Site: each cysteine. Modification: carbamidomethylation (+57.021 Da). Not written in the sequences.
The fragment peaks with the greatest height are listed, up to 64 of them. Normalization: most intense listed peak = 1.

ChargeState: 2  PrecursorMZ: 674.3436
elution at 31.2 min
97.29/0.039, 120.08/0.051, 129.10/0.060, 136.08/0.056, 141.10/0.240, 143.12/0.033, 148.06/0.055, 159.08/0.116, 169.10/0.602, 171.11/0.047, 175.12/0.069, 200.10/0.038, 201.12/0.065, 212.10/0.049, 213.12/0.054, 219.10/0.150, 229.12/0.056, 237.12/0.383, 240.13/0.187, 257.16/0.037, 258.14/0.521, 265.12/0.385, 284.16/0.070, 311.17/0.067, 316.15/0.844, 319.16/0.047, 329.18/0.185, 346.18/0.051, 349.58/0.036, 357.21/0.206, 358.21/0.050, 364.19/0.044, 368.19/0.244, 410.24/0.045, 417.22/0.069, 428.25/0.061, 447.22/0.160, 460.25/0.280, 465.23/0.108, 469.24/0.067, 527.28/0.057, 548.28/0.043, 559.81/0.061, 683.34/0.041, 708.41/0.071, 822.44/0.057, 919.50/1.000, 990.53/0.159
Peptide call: TYVTVTPAAQPAE, 99%
Explained intensity: 36% | Cleavages seen: 7 of 12 | From protein: Large ribosomal subunit protein bL27 (rpmA, B8GYX1) | Measured neutral mass: 1346.673 Da | Order not shown by the fragments: T1-Y2, V5-T6, P7-Q10
Interpreted peaks:
316.15 → y3
265.12 → b2
237.12 → a2
368.19 → internal PAAQ
240.13 → internal PAA
447.22 → b4-H2O
219.10 → y2
465.23 → b4
136.08 → immonium Y
148.06 → y1
346.18 → b3-H2O
364.19 → b3
683.34 → y7
Probable second peptide in the scan: SAVVAPGGPPPLER (2+, m/z 673.87): b2 159.08, y1 175.12, b3 258.14, b4 357.21, b5 428.25, y6 708.41, y8 822.44, y9 919.50

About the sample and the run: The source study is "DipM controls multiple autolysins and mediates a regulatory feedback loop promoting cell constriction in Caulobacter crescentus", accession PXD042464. The sample originates from Caulobacter vibrioides. Recorded for this sample: strain: NA1000 derivative; material: cells; extract: anti-FLAG co-immunoprecipitation after formaldehyde crosslinking. Proteolysis was carried out with trypsin. Acquired on Q Exactive Plus with HCD.